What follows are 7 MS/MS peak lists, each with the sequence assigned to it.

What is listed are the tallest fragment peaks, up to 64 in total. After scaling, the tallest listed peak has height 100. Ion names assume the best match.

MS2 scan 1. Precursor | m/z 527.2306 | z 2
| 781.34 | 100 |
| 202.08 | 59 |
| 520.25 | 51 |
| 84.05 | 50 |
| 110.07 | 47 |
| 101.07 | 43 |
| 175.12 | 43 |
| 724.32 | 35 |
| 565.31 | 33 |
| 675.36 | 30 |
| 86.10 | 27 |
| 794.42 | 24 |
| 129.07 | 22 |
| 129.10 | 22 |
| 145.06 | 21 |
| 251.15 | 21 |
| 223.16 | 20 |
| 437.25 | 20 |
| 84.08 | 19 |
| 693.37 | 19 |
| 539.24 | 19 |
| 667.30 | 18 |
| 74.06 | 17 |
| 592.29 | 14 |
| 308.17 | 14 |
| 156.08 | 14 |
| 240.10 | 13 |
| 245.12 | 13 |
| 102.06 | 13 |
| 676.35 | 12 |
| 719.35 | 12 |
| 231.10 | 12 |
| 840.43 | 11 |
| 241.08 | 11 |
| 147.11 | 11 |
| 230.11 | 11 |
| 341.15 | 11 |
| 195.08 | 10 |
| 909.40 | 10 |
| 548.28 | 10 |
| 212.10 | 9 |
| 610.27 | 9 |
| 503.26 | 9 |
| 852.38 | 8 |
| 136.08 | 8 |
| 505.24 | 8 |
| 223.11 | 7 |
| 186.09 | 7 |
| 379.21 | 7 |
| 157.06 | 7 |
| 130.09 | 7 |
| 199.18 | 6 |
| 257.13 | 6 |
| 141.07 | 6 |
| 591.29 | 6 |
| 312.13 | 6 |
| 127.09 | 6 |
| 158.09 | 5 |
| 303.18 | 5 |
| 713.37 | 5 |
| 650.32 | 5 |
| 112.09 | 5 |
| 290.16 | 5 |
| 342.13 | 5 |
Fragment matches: 175.12 [y1 +R], 379.21 [y3 +GF], 539.24 [y4 +C(cam)], 610.27 [y5 +A], 667.30 [y6 +G], 724.32 [y7 +G], 781.34 [y8 +G], 852.38 [y9 +A], 909.40 [y10 +G], 145.06 [b2 +SG], 202.08 [b3 +G], 158.09 [y1-NH3], 312.13 [b5-H2O], 186.09 [int GGA], 112.09 [imm. R-NH3]
Peptide: SGGAGGGAC(cam)GFR (99%)
Order not fixed by the main ion series: S1-G2, G10-F11

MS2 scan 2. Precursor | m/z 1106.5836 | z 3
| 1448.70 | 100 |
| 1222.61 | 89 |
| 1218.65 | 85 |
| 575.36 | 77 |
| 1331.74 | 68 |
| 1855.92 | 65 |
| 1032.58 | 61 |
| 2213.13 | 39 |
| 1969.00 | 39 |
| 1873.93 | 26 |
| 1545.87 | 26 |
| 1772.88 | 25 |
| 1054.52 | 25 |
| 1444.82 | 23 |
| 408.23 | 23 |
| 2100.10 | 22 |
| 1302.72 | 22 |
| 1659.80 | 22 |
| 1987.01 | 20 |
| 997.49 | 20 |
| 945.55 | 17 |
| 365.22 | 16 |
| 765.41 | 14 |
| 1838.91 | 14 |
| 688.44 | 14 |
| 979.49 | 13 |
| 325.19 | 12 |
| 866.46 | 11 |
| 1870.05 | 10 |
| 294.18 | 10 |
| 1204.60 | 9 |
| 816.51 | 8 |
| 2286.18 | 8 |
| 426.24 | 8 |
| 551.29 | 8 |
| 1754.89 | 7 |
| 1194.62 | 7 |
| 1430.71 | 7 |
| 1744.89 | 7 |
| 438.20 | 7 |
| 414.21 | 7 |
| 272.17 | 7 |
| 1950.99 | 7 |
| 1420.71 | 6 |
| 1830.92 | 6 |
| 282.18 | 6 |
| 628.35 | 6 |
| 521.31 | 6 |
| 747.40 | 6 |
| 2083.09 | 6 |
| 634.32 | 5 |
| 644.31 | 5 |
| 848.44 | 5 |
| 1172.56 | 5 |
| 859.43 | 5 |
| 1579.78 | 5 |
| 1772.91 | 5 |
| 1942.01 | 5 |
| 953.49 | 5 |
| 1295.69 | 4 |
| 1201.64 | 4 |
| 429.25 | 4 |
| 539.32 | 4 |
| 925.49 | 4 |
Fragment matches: 294.18 [y2 +FK], 365.22 [y3 +A], 575.36 [y5 +PI], 688.44 [y6 +L], 945.55 [y8 +EQ], 1032.58 [y9 +S], 1218.65 [y10 +W], 1331.74 [y11 +L], 1444.82 [y12 +I], 1545.87 [y13 +T], 1870.05 [y16 +PNL], 414.21 [b3 +YLH], 628.35 [b5 +TL], 765.41 [b6 +H], 866.46 [b7 +T], 997.49 [b8 +M], 1054.52 [b9 +G], 1222.61 [b11 +PA], 1448.70 [b13 +PE], 1659.80 [b15 +PN], 1772.88 [b16 +L], 1873.93 [b17 +T], 1987.01 [b18 +I], 2100.10 [b19 +L], 2286.18 [b20 +W], 1201.64 [y10-NH3], 747.40 [b6-H2O], 848.44 [b7-H2O], 979.49 [b8-H2O], 1204.60 [b11-H2O], 1754.89 [b16-H2O], 1855.92 [b17-H2O], 1969.00 [b18-H2O], 2083.09 [b19-NH3], 1194.62 [a11], 1420.71 [a13], 1744.89 [a16], 282.18 [int PIA], 325.19 [int PNL], 426.24 [int PNLT], 429.25 [int PIAF], 438.20 [int PEPN], 539.32 [int PNLTI], 551.29 [int PEPNL]
Peptide: YLHTLHTMGPAPEPNLTILWSEQLPIAFK (99%)
Order not fixed by the main ion series: Y1-H3, T4-L5, P10-A11, P12-E13, P14-N15, E22-Q23, P25-I26, F28-K29

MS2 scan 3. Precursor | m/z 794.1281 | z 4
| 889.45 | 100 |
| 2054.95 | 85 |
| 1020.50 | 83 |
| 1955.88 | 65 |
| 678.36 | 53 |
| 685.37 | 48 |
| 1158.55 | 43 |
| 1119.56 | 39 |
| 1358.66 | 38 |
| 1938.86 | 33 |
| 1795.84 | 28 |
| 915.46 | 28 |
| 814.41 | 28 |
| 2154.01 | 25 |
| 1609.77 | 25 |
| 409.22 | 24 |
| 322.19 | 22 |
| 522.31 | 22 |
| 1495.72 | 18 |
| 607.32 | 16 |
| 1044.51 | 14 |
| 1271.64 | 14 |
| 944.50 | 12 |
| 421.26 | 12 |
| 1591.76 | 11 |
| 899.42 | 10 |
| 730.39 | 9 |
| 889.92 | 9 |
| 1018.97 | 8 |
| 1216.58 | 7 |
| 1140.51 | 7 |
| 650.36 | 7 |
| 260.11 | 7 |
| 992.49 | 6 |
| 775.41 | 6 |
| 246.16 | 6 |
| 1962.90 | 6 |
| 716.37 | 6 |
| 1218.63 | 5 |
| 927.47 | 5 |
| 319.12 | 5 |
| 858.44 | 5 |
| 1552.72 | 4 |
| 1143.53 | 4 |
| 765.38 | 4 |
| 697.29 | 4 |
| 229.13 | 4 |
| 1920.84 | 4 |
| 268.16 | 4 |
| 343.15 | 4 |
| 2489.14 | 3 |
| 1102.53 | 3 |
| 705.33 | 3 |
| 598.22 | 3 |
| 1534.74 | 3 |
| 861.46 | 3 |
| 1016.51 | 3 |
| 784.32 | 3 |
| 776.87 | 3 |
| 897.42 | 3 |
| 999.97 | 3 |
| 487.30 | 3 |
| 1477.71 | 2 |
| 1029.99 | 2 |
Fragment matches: 246.16 [y2 +AR], 409.22 [y3 +Y], 522.31 [y4 +L], 685.37 [y5 +Y], 814.41 [y6 +E], 915.46 [y7 +T], 1044.51 [y8 +E], 1158.55 [y9 +N], 1271.64 [y10 +I], 1358.66 [y11 +S], 1495.72 [y12 +H], 776.87 [y13 2+ +G], 1609.77 [y14 +G], 1795.84 [y15 +W], 1955.88 [y16 +C(cam)], 2054.95 [y17 +V], 2154.01 [y18 +V], 899.42 [y23 3+], 322.19 [b3 +ALH], 421.26 [b4 +V], 607.32 [b6 +GE], 678.36 [b7 +A], 775.41 [b8 +P], 889.45 [b9 +N], 1020.50 [b10 +M], 1119.56 [b11 +V], 1218.63 [b12 +V], 2489.14 [b23], 229.13 [y2-NH3], 1477.71 [y12-H2O], 1534.74 [y13-H2O], 1591.76 [y14-H2O], 889.92 [y15-NH3 2+], 1938.86 [y16-NH3], 1018.97 [y17-H2O 2+], 1102.53 [b11-NH3], 999.97 [b19-NH3 2+], 650.36 [a7], 861.46 [a9], 260.11 [int VC(cam)], 343.15 [int PNM]
Peptide: ALHVGEAPNMVVC(cam)WGGHSINETEYLYAR (99%)
Order not fixed by the main ion series: A1-H3, A27-R28

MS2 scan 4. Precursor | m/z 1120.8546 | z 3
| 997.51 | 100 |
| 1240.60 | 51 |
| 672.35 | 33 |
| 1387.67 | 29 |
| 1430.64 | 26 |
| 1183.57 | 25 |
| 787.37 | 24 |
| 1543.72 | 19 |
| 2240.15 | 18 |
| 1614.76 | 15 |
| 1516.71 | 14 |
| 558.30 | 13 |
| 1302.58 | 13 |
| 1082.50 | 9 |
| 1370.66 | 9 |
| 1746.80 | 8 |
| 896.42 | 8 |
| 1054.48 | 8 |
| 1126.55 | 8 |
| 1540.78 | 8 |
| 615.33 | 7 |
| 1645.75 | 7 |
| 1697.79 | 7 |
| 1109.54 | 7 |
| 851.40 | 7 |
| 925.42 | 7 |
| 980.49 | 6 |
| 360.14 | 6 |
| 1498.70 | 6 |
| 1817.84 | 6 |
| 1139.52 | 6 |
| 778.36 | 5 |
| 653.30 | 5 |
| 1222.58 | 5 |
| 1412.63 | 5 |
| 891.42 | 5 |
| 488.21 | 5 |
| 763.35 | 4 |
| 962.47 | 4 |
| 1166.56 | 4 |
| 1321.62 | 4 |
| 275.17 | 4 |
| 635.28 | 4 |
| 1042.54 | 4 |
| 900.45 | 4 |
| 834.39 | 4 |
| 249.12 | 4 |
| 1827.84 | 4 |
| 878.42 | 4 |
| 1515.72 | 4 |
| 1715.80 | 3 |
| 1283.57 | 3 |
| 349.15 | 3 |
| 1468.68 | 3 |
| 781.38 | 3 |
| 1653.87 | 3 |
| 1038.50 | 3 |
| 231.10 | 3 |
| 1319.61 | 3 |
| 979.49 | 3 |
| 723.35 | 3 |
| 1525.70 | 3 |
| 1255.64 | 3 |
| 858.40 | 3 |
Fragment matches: 275.17 [y2 +QK], 558.30 [y4 +PW], 615.33 [y5 +G], 672.35 [y6 +G], 787.37 [y7 +D], 900.45 [y8 +I], 997.51 [y9 +P], 1126.55 [y10 +E], 1183.57 [y11 +G], 1240.60 [y12 +G], 1387.67 [y13 +F], 1516.71 [y14 +E], 1645.75 [y15 +E], 1746.80 [y16 +T], 1817.84 [y17 +A], 249.12 [b2 +FT], 653.30 [b6], 781.38 [b7 +K], 896.42 [b8 +D], 1082.50 [b9 +W], 1139.52 [b10 +G], 1302.58 [b11 +Y], 1430.64 [b12 +Q], 1543.72 [b13 +L], 1614.76 [b14 +A], 1715.80 [b15 +T], 980.49 [y9-NH3], 1222.58 [y12-H2O], 1498.70 [y14-H2O], 488.21 [b5-H2O], 635.28 [b6-H2O], 1412.63 [b12-H2O], 1525.70 [b13-H2O], 763.35 [b13-H2O 2+], 1697.79 [b15-H2O], 1827.84 [b16-NH3], 1515.72 [a13], 231.10 [int TE], 349.15 [int GYQ], 360.14 [int TEE]
Peptide: FTEGAFKDWGYQLATEEFGGEPIDGGPWQK (99%)
Protein: Isocitrate dehydrogenase [NADP] (icd, A0A7H8UIH3) | Order not fixed by the main ion series: F1-T2, E3-F6, P27-W28, Q29-K30

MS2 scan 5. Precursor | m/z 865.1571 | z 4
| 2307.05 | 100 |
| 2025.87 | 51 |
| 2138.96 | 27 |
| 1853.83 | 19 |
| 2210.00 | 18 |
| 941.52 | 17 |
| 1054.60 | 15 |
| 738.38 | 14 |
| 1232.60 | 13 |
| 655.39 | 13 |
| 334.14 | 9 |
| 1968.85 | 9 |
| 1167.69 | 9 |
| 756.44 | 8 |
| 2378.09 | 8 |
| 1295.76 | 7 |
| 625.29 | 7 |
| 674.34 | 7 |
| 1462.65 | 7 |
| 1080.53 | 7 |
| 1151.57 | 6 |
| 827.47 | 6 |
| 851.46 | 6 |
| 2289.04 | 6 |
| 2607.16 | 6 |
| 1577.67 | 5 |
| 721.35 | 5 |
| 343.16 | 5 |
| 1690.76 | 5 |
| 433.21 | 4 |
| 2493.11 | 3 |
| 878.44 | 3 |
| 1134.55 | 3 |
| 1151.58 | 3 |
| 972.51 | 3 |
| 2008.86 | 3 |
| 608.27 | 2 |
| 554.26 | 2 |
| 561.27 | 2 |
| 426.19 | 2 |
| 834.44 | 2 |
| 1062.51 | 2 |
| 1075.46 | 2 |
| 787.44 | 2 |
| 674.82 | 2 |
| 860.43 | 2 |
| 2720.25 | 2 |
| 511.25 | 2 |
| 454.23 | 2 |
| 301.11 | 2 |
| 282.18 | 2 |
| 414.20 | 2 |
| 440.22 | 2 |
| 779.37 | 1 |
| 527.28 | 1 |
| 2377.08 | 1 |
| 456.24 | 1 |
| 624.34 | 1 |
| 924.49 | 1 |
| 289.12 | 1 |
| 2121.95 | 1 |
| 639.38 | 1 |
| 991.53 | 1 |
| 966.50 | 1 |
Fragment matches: 860.43 [y7], 1232.60 [y10 +SRE], 1462.65 [y12 +DD], 1577.67 [y13 +D], 1690.76 [y14 +L], 1853.83 [y15 +Y], 1968.85 [y16 +D], 2025.87 [y17 +G], 2138.96 [y18 +L], 2210.00 [y19 +A], 2307.05 [y20 +P], 2378.09 [y21 +A], 2493.11 [y22 +D], 2607.16 [y23 +N], 2720.25 [y24 +L], 554.26 [b5], 625.29 [b6 +A], 738.38 [b7 +L], 851.46 [b8 +L], 1080.53 [b10 +ND], 1151.57 [b11 +A], 2008.86 [y17-NH3], 2289.04 [y20-H2O], 608.27 [b6-NH3], 721.35 [b7-NH3], 834.44 [b8-NH3], 1134.55 [b11-NH3], 282.18 [int PAL], 301.11 [int NDA], 343.16 [int DVQ], 414.20 [int DVQA], 440.22 [int PDVQ], 454.23 [int PALGD], 456.24 [int LLND], 511.25 [int PDVQA], 624.34 [int PDVQAL]
Peptide: NPDVQALLNDAPALGDYLDDDSREHFAGLC(cam)R (99%)
Protein: Histidine--tRNA ligase (hisS, A0A7H8UED9) | Order not fixed by the main ion series: N1-Q5, S22-E24, H25-R31

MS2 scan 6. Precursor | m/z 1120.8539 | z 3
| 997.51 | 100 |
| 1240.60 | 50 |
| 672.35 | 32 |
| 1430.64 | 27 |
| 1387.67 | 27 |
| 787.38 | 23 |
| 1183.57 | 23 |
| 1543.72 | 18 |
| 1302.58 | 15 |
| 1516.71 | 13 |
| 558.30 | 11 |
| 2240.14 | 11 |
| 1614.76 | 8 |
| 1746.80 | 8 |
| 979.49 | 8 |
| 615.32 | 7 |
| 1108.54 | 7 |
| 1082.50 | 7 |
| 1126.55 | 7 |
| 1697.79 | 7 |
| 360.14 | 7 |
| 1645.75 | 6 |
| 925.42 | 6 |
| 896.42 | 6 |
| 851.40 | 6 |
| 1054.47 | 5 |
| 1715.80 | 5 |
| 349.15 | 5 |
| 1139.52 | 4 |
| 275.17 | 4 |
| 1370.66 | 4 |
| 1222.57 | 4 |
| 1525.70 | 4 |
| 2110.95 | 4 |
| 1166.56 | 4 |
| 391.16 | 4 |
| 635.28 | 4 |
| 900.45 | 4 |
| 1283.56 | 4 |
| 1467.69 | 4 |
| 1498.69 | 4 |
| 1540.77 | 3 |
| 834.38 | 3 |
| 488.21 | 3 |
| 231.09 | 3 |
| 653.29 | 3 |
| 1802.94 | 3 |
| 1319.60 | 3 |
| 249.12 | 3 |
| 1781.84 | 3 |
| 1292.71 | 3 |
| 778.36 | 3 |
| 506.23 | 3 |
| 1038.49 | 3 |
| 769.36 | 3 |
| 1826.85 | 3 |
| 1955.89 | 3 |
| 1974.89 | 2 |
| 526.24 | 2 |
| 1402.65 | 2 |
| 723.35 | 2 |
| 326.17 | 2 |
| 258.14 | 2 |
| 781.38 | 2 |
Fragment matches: 275.17 [y2 +QK], 558.30 [y4 +PW], 615.32 [y5 +G], 672.35 [y6 +G], 787.38 [y7 +D], 900.45 [y8 +I], 997.51 [y9 +P], 1126.55 [y10 +E], 1183.57 [y11 +G], 1240.60 [y12 +G], 1387.67 [y13 +F], 1516.71 [y14 +E], 1645.75 [y15 +E], 1746.80 [y16 +T], 249.12 [b2 +FT], 506.23 [b5 +EGA], 653.29 [b6 +F], 781.38 [b7 +K], 896.42 [b8 +D], 1082.50 [b9 +W], 1139.52 [b10 +G], 1302.58 [b11 +Y], 1430.64 [b12 +Q], 1543.72 [b13 +L], 1614.76 [b14 +A], 1715.80 [b15 +T], 258.14 [y2-NH3], 769.36 [y7-H2O], 1108.54 [y10-H2O], 1166.56 [y11-NH3], 1498.69 [y14-H2O], 488.21 [b5-H2O], 635.28 [b6-H2O], 1525.70 [b13-H2O], 1697.79 [b15-H2O], 1826.85 [b16-H2O], 1955.89 [b17-H2O], 1402.65 [a12], 326.17 [int PID], 349.15 [int GYQ], 360.14 [int TEE], 391.16 [int EFGG]
Peptide: FTEGAFKDWGYQLATEEFGGEPIDGGPWQK (99%)
Protein: Isocitrate dehydrogenase [NADP] (icd, A0A7H8UIH3) | Order not fixed by the main ion series: F1-T2, E3-A5, P27-W28, Q29-K30

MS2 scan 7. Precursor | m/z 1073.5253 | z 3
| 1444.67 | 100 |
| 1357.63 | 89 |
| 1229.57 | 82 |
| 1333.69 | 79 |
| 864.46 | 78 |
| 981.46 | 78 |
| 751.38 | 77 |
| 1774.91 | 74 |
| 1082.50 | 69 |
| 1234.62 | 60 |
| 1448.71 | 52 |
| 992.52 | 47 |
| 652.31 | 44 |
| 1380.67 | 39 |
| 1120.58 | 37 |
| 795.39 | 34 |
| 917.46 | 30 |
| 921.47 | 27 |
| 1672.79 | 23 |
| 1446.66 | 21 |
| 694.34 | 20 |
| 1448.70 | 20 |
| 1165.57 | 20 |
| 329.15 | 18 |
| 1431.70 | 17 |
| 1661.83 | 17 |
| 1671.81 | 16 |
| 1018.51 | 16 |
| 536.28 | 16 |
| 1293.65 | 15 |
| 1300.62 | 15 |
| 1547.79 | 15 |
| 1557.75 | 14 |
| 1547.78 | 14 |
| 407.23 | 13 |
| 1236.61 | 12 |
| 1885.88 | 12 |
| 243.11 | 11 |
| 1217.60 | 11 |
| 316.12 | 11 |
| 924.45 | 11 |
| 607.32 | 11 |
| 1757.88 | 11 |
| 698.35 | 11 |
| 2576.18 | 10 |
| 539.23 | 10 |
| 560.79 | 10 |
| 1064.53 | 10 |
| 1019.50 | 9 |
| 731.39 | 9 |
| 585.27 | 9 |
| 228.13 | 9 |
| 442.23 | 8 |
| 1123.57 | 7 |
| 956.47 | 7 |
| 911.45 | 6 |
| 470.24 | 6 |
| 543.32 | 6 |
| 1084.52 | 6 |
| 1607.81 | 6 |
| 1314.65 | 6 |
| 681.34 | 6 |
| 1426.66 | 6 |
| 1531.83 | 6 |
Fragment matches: 407.23 [y3 +M(ox)LK], 536.28 [y4 +E], 607.32 [y5 +A], 694.34 [y6 +S], 795.39 [y7 +T], 924.45 [y8 +E], 981.46 [y9 +G], 1082.50 [y10 +T], 1229.57 [y11 +F], 1300.62 [y12 +A], 1357.63 [y13 +G], 1444.67 [y14 +S], 1557.75 [y15 +L], 1671.81 [y16 +N], 1885.88 [y18 +DV], 539.23 [b6], 652.31 [b7 +I], 751.38 [b8 +V], 864.46 [b9 +L], 921.47 [b10 +G], 992.52 [b11 +A], 1120.58 [b12 +Q], 560.79 [b12 2+], 1234.62 [b13 +N], 1333.69 [b14 +V], 1448.71 [b15 +D], 1547.78 [b16 +V], 1661.83 [b17 +N], 1774.91 [b18 +L], 543.32 [y5-CH4SO], 917.46 [y9-CH4SO], 1018.51 [y10-CH4SO], 1236.61 [y12-CH4SO], 1380.67 [y14-CH4SO], 1426.66 [y14-H2O], 1217.60 [b13-NH3], 1431.70 [b15-NH3], 1757.88 [b18-NH3], 228.13 [int NL], 243.11 [int QN], 329.15 [int NVD], 442.23 [int DVNL]
Peptide: AADGSHIVLGAQNVDVNLSGAFTGETSAEM(ox)LK (99%)
Protein: Triosephosphate isomerase (tpiA, A0A0A7ZL48) | Order not fixed by the main ion series: A1-H6, M30-K32

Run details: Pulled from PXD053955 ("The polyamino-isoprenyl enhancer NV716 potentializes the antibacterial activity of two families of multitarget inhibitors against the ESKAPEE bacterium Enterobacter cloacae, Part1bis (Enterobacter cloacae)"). Organism(s): Enterobacter cloacae. The proteins underwent trypsin digestion. The instrument was Q Exactive Plus. Charge deconvolution was applied to those fragments whose charge was readable.